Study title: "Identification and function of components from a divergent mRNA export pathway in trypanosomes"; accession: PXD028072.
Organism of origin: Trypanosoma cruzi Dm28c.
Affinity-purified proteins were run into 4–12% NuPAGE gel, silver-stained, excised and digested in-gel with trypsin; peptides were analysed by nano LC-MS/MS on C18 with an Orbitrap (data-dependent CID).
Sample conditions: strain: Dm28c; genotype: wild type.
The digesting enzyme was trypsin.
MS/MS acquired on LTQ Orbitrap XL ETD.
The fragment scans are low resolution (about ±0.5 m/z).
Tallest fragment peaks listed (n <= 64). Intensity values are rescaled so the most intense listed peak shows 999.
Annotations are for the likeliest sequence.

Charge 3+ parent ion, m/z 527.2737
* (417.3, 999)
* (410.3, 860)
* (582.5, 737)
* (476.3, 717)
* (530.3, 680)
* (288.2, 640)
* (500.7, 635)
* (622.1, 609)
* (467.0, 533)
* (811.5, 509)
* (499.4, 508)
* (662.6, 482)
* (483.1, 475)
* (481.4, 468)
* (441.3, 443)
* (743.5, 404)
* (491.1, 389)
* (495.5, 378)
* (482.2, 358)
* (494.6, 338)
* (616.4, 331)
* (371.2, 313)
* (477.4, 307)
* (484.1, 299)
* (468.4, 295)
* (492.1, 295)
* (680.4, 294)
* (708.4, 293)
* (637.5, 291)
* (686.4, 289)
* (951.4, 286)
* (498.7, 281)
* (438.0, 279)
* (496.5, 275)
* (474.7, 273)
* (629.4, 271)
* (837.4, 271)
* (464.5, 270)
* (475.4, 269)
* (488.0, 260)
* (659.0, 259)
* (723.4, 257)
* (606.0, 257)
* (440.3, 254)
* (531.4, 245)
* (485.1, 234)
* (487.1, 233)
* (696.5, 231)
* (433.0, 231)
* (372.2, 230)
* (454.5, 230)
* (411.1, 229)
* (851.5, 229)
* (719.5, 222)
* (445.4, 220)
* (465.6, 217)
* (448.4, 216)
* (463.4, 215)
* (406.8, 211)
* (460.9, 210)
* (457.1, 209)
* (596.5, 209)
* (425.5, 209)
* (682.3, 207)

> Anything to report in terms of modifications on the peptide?
No, none.

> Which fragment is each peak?
288.2 = y2 +IR, 417.3 = y3 +E, 530.3 = y4 +L, 629.4 = y5 +V, 686.4 = y6 +G, 743.5 = y7 +G, 708.4 = b7, 837.4 = b8 +E, 951.4 = b10 +GG, 476.3 = b10^2, 582.5 = b12^2 +VL, 531.4 = y4+i

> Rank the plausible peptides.
1. AVHEEAAEGGVLEIR, confident, 99%